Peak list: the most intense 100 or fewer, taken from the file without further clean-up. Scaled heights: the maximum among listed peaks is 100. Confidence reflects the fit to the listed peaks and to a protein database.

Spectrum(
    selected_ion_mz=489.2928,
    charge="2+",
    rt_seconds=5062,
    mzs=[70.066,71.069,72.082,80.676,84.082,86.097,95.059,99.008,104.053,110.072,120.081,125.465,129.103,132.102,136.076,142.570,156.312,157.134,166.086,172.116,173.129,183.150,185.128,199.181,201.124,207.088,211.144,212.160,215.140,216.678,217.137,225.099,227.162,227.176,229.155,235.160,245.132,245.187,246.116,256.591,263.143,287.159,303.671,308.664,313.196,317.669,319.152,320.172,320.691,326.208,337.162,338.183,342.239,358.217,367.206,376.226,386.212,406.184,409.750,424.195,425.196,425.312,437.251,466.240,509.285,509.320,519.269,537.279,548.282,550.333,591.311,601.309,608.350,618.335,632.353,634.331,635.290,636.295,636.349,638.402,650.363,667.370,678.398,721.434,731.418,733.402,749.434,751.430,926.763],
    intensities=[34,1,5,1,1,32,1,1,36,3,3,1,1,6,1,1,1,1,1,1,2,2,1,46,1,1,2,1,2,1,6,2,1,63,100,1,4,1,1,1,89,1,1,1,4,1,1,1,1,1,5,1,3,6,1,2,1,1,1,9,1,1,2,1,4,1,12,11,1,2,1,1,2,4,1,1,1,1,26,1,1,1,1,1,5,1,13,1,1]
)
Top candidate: AQHSIVLPL
ID confidence: almost certain, 99%
Alternatives: none
Formula: C45H76N12O12; Theoretical neutral mass: 976.5706 Da; Precursor mass error: +0.5 ppm; Share of listed intensity explained: 50%; Backbone bonds with an ion: 6 of 8
What each peak is: 132.102: y1 | 229.155: y2 | 342.239: y3 | 337.162: b3 | 424.195: b4 | 537.279: b5 | 636.349: b6 | 749.434: b7 | 211.144: y2-H2O | 319.152: b3-H2O | 406.184: b4-H2O | 519.269: b5-H2O | 618.335: b6-H2O | 731.418: b7-H2O | 509.285: a5 | 608.350: a6 | 721.434: a7 | 173.129: internal-SI-CO | 201.124: internal-SI | 207.088: internal-HS-H2O | 225.099: internal-HS | 320.172: internal-HSI-H2O | 338.183: internal-HSI | 437.251: internal-HSIV | 466.240: internal-QHSI | 70.066: imm. P | 72.082: imm. V | 86.097: imm. L/I | 110.072: imm. H | 71.069: imm. P isotope | 425.196: b4 isotope

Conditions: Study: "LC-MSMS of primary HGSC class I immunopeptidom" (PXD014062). organism=Homo sapiens. Sample conditions: material: ovarian tumor tissue; clinical group: high-grade serous ovarian carcinoma; extract: MHC class I immunoprecipitated peptides (W6/32). The analysis was done without digesting the sample with a protease. Spectra from Q Exactive HF.